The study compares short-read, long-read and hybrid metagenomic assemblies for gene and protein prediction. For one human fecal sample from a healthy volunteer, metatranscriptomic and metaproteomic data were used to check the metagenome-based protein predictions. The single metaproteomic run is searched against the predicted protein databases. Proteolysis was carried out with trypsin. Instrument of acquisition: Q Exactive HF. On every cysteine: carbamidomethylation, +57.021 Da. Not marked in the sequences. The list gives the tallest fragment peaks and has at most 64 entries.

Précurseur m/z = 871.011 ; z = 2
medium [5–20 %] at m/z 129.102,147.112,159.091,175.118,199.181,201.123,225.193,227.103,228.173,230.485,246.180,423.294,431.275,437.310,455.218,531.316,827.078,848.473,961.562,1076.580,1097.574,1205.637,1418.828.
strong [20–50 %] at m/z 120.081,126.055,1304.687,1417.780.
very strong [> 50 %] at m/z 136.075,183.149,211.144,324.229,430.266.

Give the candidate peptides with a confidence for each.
{"LPIIVEDLGFLTPSVK": "99%"}

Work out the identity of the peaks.
120.081  imm(F)
129.102  y1-H2O
147.112  y1
183.149  a2
211.144  b2
246.180  y2
324.229  b3
423.294  internal PIIV
430.266  y4
437.310  b4
531.316  y5
848.473  y8
961.562  y9
1076.580  y10
1205.637  y11
1304.687  y12
1417.780  y13